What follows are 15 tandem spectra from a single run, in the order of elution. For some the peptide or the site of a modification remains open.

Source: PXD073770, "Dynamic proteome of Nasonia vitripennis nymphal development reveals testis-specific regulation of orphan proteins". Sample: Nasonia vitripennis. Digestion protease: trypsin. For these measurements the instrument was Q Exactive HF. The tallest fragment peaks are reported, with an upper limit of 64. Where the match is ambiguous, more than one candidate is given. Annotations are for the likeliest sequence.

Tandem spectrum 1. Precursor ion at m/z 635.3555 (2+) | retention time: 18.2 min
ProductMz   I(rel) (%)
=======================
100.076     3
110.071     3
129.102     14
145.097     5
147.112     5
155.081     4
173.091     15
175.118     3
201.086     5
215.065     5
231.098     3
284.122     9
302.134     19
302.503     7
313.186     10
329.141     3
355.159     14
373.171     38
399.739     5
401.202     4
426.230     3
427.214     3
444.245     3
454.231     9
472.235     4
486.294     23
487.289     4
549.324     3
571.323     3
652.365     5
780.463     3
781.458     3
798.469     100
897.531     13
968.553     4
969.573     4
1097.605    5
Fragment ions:
- 147.112: y1+
- 486.294: y4+
- 798.469: y7+
- 399.739: y7++
- 897.531: y8+
- 1097.605: y10+
- 173.091: b2+
- 302.134: b3+
- 373.171: b4+
- 472.235: b5+
- 129.102: y1-H2O+
- 780.463: y7-H2O+
- 155.081: b2-H2O+
- 284.122: b3-H2O+
- 355.159: b4-H2O+
- 454.231: b5-H2O+
- 145.097: a2+
- 444.245: a5+
- 201.086: internal-EA
- 231.098: internal-TE
- 313.186: internal-PSK
- 401.202: internal-TEAV
- 652.365: internal-PSKPIE
Sequence: ATEAVPSKPIEK
Confidence: confident
Cleavages seen: 6 of 11
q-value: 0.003
Neutral mass: 1268.696 Da
Cleavage: one end was not made by the enzyme

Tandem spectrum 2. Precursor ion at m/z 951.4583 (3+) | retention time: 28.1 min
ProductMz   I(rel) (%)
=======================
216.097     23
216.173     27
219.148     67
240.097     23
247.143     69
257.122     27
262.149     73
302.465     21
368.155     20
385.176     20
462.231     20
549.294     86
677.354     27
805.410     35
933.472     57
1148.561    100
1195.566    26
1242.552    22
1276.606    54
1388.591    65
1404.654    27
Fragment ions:
- 262.149: y2+
- 549.294: y5+
- 677.354: y6+
- 805.410: y7+
- 933.472: y8+
- 1148.561: y10+
- 1276.606: y11+
- 1404.654: y12+
- 1195.566: y21++
- 247.143: b2+
- 462.231: b4+
- 219.148: a2+
- 216.097: internal-SQ
- 257.122: internal-QQ
Sequence: FVSQPSSTTQQQQQQSQQQQSSIRS picked at isotope +1
Confidence: probable
Cleavages seen: 10 of 24
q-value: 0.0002
Neutral mass: 2851.353 Da (M+1 peak)

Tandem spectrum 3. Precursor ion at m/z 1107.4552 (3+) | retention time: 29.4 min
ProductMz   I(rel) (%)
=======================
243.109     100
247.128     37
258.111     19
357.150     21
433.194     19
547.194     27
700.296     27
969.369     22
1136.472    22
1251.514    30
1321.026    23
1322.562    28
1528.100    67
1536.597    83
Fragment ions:
- 247.128: y2+
- 433.194: y4+
- 243.109: b2+
- 357.150: b3+
- 700.296: b6+
- 1136.472: b10+
- 1321.026: b23++
- 1536.597: b28++
- 969.369: y18-NH3++
- 1528.100: b28-NH3++
Sequence: NQNSQQGHNQNNQSDNEDKMDVDSSAADVE picked at isotope +2
Confidence: possible
Neutral mass: 3319.344 Da (M+2 peak)

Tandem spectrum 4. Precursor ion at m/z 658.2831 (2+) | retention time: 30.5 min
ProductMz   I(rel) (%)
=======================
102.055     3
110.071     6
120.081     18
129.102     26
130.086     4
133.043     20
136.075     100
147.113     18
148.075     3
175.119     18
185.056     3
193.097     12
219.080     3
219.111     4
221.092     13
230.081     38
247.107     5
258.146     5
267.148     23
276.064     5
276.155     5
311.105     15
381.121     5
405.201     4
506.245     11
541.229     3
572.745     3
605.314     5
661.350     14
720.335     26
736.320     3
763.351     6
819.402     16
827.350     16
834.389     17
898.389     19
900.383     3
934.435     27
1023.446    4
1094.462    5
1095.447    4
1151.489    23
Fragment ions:
- 147.113: y1+
- 276.155: y2+
- 405.201: y3+
- 506.245: y4+
- 605.314: y5+
- 720.335: y6+
- 819.402: y7+
- 934.435: y8+
- 1094.462: y9+
- 1151.489: y10+
- 221.092: b2+
- 381.121: b3+
- 129.102: y1-H2O+
- 130.086: y1-NH3+
- 258.146: y2-H2O+
- 193.097: a2+
- 276.064: internal-C(+57.02)D
- 102.055: immonium E
- 133.043: immonium C(cam)
- 136.075: immonium Y
Sequence: YGC(+57.02)DVDVTEEK picked at isotope +1
Confidence: confident
Cleavages seen: 10 of 10
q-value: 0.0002
Neutral mass: 1314.552 Da (M+1 peak)

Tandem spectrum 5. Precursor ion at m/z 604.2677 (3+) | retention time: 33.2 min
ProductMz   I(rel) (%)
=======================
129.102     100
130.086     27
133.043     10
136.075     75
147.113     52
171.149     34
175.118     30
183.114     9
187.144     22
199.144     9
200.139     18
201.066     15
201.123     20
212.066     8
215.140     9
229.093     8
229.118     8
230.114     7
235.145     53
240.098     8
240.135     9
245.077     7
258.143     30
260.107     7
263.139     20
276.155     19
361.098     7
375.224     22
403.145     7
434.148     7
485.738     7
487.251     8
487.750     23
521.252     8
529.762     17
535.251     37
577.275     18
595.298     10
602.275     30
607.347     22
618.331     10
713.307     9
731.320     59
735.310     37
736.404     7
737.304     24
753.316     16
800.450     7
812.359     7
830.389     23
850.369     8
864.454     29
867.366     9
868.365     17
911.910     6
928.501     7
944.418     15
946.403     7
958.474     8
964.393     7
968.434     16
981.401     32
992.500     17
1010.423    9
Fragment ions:
- 147.113: y1+
- 276.155: y2+
- 375.224: y3+
- 535.251: y4+
- 753.316: y5+
- 867.366: y6+
- 981.401: y7+
- 200.139: b2+
- 487.251: b5+
- 602.275: b6+
- 731.320: b7+
- 830.389: b8+
- 129.102: y1-H2O+
- 130.086: y1-NH3+
- 258.143: y2-H2O+
- 735.310: y5-H2O+
- 183.114: b2-NH3+
- 713.307: b7-H2O+
- 403.145: internal-ESAD
- 133.043: immonium C(cam)
Sequence: AKESADEVNNW(+31.99)C(+57.02)VEK
Confidence: probable
Cleavages seen: 11 of 14
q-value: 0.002
Neutral mass: 1809.781 Da

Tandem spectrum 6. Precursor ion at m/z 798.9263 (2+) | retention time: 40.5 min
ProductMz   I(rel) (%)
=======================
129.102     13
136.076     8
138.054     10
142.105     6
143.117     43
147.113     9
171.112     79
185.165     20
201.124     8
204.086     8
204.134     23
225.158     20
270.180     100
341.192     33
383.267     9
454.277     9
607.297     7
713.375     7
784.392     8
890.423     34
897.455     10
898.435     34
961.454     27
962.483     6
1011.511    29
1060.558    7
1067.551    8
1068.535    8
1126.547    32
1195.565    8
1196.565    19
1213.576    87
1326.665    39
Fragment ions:
- 147.113: y1+
- 204.134: y2+
- 341.192: y3+
- 454.277: y4+
- 784.392: y7+
- 898.435: y8+
- 1011.511: y9+
- 1126.547: y10+
- 1213.576: y11+
- 607.297: y11++
- 1326.665: y12+
- 713.375: y13++
- 171.112: b2+
- 270.180: b3+
- 383.267: b4+
- 129.102: y1-H2O+
- 1195.565: y11-H2O+
- 143.117: a2+
- 201.124: internal-IS
- 1196.565: y11-H2O+ isotope
Sequence: AVVISDLNNSEIHGK picked at isotope +1
Confidence: confident
Cleavages seen: 11 of 14
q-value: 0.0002
Neutral mass: 1595.838 Da (M+1 peak)

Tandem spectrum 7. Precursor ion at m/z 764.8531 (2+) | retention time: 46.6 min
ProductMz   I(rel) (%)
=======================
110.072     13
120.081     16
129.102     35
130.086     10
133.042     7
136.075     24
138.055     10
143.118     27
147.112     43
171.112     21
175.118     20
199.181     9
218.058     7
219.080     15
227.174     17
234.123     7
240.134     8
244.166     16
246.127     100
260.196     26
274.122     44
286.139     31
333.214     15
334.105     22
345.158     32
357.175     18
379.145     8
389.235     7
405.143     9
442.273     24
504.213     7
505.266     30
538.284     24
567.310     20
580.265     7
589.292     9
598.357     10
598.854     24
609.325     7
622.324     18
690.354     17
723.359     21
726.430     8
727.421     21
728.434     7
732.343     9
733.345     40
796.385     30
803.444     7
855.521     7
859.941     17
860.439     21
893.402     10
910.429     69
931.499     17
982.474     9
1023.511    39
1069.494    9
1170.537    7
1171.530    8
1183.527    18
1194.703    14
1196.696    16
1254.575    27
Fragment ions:
- 147.112: y1+
- 389.235: y3+
- 609.325: y5+
- 723.359: y6+
- 982.474: y8+
- 1069.494: y9+
- 1183.527: y10+
- 1254.575: y11+
- 274.122: b2+
- 345.158: b3+
- 129.102: y1-H2O+
- 130.086: y1-NH3+
- 133.042: a1+
- 246.127: a2+
- 136.075: immonium Y
Sequence: C(+57.02)LANSC(+57.02)VNGYLEK picked at isotope +1
Confidence: confident
Cleavages seen: 8 of 12
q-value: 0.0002
Neutral mass: 1527.692 Da (M+1 peak)

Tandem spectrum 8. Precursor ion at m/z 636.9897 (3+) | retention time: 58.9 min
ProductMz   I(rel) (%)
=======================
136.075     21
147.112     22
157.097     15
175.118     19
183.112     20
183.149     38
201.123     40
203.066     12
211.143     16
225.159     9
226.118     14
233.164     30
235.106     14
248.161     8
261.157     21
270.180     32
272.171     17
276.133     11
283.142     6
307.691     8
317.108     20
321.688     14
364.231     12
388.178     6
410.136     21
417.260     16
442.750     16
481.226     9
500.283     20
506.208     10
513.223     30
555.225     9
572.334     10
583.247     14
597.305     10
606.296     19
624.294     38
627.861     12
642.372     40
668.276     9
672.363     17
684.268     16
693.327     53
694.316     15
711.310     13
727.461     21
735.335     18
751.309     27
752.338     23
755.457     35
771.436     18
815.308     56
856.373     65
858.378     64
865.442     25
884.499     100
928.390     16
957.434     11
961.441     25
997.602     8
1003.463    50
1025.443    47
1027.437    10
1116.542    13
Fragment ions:
- 147.112: y1+
- 248.161: y2+
- 555.225: y4+
- 684.268: y5+
- 815.308: y6+
- 928.390: y7+
- 1025.443: y8+
- 513.223: y8++
- 261.157: b2+
- 417.260: b3+
- 642.372: b5+
- 321.688: b5++
- 755.457: b6+
- 884.499: b7+
- 442.750: b7++
- 751.309: y6-CH4SO+
- 961.441: y8-CH4SO+
- 481.226: y8-CH4SO++
- 233.164: a2+
- 727.461: a6+
Sequence: FLRPQLEPIMEM(+15.99)C(+57.02)TK
Confidence: probable
Cleavages seen: 11 of 14
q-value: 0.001
Neutral mass: 1907.947 Da

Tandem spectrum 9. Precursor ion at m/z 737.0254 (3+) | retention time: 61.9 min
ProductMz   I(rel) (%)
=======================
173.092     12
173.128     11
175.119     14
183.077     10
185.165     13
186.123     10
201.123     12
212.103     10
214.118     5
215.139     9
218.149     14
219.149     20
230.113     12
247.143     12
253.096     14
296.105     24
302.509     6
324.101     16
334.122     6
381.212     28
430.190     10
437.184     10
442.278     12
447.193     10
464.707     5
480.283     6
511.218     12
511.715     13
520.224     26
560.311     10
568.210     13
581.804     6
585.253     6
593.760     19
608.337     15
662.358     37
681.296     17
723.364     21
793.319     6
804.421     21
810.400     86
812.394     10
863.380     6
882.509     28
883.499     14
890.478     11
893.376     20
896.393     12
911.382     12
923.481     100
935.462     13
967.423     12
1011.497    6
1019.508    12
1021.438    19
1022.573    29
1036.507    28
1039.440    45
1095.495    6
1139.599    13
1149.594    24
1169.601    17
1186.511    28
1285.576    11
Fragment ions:
- 218.149: y2+
- 381.212: y3+
- 480.283: y4+
- 608.337: y5+
- 723.364: y6+
- 810.400: y7+
- 923.481: y8+
- 568.210: b5+
- 681.296: b6+
- 911.382: b8+
- 1039.440: b9+
- 520.224: b9++
- 1186.511: b10+
- 593.760: b10++
- 1285.576: b11+
- 201.123: y2-NH3+
- 893.376: b8-H2O+
- 447.193: b8-H2O++
- 1021.438: b9-H2O+
- 511.218: b9-H2O++
- 511.715: b9-NH3++
- 212.103: internal-TQ-H2O
- 219.149: internal-FV-CO
- 230.113: internal-TQ
- 247.143: internal-FV
- 430.190: internal-SDQV
Sequence: NNSHDLETQFVLSDQVYAK picked at isotope +1
Confidence: confident
Cleavages seen: 12 of 18
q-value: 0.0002
Neutral mass: 2208.054 Da (M+1 peak)

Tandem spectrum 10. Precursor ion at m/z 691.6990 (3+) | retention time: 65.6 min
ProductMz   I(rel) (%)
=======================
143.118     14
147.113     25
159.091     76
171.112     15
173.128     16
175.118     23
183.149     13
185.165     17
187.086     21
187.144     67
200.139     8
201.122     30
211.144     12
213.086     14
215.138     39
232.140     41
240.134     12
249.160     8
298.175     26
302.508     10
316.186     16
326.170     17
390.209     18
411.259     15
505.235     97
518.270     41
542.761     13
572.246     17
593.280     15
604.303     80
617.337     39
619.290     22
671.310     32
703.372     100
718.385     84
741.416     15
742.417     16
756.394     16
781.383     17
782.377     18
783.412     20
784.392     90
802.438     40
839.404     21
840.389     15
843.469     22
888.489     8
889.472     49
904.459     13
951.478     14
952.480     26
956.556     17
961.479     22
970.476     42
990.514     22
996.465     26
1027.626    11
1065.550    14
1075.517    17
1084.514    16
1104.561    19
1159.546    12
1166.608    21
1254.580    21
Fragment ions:
- 175.118: y1+
- 390.209: y3+
- 518.270: y4+
- 617.337: y5+
- 718.385: y6+
- 904.459: y7+
- 961.479: y8+
- 1075.517: y9+
- 187.086: b3++
- 783.412: b7+
- 1159.546: y10-NH3+
- 240.134: b2-H2O+
- 298.175: internal-ISP
- 411.259: internal-ISPL
- 159.091: immonium W
Sequence: EKDISPLLTNGWTVQTNR picked at isotope +1
Confidence: confident
Cleavages seen: 10 of 17
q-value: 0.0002
Neutral mass: 2072.075 Da (M+1 peak)

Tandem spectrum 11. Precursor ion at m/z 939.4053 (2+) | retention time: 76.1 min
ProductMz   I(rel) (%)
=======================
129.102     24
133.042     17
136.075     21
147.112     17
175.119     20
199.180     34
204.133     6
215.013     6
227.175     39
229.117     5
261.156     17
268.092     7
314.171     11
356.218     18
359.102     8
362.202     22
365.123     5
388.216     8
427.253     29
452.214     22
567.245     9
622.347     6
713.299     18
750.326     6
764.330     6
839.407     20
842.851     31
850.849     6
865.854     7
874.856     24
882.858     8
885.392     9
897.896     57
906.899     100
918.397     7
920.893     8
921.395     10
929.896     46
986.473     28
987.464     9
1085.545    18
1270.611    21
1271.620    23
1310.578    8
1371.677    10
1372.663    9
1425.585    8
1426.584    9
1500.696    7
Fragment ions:
- 147.112: y1+
- 261.156: y2+
- 362.202: y3+
- 622.347: y5+
- 839.407: y7+
- 986.473: y8+
- 1085.545: y9+
- 1270.611: y12+
- 1371.677: y13+
- 1500.696: y14+
- 129.102: y1-H2O+
- 359.102: b3-H2O+
- 929.896: precursor-H2O++
- 133.042: immonium C(cam)
- 1271.620: y12+ isotope
Sequence: DTC(+57.02)ETGGAVFGC(+57.02)FITNK picked at isotope +1
Confidence: probable
Cleavages seen: 10 of 16
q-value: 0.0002
Neutral mass: 1876.796 Da (M+1 peak)

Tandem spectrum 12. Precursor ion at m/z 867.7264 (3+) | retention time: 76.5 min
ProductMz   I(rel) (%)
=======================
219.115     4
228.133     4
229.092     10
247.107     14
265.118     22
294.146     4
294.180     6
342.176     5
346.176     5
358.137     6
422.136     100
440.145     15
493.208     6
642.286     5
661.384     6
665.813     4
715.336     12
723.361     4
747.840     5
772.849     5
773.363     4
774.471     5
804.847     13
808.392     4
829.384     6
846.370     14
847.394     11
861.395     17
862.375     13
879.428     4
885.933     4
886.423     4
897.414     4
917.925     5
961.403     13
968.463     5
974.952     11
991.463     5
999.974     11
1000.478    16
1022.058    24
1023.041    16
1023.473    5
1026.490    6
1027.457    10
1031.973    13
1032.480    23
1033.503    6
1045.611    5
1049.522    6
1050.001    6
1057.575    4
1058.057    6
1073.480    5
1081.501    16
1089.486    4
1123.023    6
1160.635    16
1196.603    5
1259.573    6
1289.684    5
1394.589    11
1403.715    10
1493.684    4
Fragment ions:
- 773.363: y6+
- 1073.480: y9+
- 1394.589: y12+
- 1493.684: y13+
- 804.847: y14++
- 861.395: y15++
- 917.925: y16++
- 974.952: y17++
- 1081.501: y19++
- 440.145: b3+
- 1031.973: b18++
- 1023.473: y18-NH3++
- 422.136: b3-H2O+
- 862.375: b7-H2O+
- 265.118: a2+
- 342.176: internal-NNL
- 1032.480: b18++ isotope
Sequence: EYM(+15.99)VNNLIDVASM(+31.99)KDGFSFNMK
Confidence: unlikely
Competing matches: EYM(+15.99)VNNLIDVASMKDGFSFNM(+31.99)K (unlikely)
The fragments leave the site open.
Neutral mass: 2600.157 Da

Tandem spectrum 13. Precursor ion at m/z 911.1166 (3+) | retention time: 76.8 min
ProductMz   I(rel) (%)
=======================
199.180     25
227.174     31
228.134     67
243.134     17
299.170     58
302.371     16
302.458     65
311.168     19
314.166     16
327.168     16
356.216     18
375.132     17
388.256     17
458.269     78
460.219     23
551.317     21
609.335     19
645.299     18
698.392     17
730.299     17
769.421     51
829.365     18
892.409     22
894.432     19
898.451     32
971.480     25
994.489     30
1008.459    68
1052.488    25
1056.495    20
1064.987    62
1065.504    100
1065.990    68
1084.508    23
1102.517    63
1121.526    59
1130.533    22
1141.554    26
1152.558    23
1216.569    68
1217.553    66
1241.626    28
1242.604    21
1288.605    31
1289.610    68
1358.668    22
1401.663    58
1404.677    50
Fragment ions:
- 388.256: y4+
- 551.317: y5+
- 698.392: y6+
- 769.421: y7+
- 898.451: y8+
- 1102.517: y10+
- 1216.569: y11+
- 1065.990: y19++
- 1288.605: b12+
- 1401.663: b13+
- 1084.508: y10-H2O+
- 1152.558: y11-CH4SO+
- 1008.459: b19-NH3++
- 299.170: internal-AIN
- 1289.610: b12+ isotope
Sequence: SAINLTNESKDDIINGM(+15.99)EAFYGAIK picked at isotope +1
Confidence: probable
Cleavages seen: 10 of 24
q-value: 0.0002
Neutral mass: 2730.328 Da (M+1 peak)

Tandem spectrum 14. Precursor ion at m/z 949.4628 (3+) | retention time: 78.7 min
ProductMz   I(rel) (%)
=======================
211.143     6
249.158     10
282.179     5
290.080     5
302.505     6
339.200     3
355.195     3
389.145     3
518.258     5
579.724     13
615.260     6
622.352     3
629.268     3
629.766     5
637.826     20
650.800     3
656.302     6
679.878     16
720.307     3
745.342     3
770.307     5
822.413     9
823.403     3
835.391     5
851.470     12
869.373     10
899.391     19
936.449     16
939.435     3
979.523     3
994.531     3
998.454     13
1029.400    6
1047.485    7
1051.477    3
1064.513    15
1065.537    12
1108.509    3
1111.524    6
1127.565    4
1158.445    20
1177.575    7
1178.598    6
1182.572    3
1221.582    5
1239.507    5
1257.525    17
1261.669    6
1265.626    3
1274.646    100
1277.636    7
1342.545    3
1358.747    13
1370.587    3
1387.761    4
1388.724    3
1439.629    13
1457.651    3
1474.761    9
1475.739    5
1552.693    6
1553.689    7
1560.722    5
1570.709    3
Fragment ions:
- 822.413: y7+
- 936.449: y8+
- 1064.513: y9+
- 1177.575: y10+
- 1274.646: y11+
- 637.826: y11++
- 1474.761: y13+
- 770.307: b6+
- 869.373: b7+
- 1029.400: b8+
- 1158.445: b9+
- 579.724: b9++
- 1257.525: b10+
- 629.268: b10++
- 1370.587: b11+
- 1457.651: b12+
- 1570.709: b13+
- 1047.485: y9-NH3+
- 1239.507: b10-H2O+
- 1439.629: b12-H2O+
- 720.307: b12-H2O++
- 1552.693: b13-H2O+
- 1553.689: b13-NH3+
- 211.143: internal-LP
- 290.080: internal-C(+57.02)E
- 339.200: internal-PIQ
- 389.145: internal-EVC(+57.02)
- 629.766: b10++ isotope
Sequence: ENHPYEVC(+57.02)EVISLPIQNGNEAYLR picked at isotope +2
Confidence: confident
Cleavages seen: 12 of 23
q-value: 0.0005
Neutral mass: 2845.367 Da (M+2 peak)

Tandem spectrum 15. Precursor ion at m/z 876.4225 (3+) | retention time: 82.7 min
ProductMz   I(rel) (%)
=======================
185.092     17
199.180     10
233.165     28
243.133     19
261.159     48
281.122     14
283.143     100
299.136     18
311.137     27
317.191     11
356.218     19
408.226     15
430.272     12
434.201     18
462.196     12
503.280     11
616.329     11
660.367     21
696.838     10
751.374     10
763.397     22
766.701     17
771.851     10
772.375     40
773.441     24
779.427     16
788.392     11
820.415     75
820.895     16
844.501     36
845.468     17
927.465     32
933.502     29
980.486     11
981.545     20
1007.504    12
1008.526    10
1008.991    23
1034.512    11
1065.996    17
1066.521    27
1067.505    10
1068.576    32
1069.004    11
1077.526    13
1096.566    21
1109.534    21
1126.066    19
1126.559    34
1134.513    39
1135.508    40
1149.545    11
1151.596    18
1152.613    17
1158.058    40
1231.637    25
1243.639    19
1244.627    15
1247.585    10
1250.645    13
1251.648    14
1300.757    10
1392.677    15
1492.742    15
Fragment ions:
- 317.191: y3+
- 430.272: y4+
- 660.367: y6+
- 773.441: y7+
- 844.501: y8+
- 981.545: y9+
- 1068.576: y10+
- 1231.637: y11+
- 616.329: y11++
- 1492.742: y13+
- 927.465: y16++
- 1008.991: y17++
- 1109.534: y19++
- 1158.058: y20++
- 772.375: y20+++
- 311.137: b2+
- 1077.526: y19-CH4SO++
- 1149.545: y20-NH3++
- 283.143: a2+
- 281.122: internal-PSN-H2O
- 299.136: internal-PSN
- 462.196: internal-YPSN
Sequence: FYPSNYTLM(+15.99)NFYSHALTEIAAR picked at isotope +2
Confidence: confident
Cleavages seen: 13 of 21
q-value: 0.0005
Neutral mass: 2626.246 Da (M+2 peak)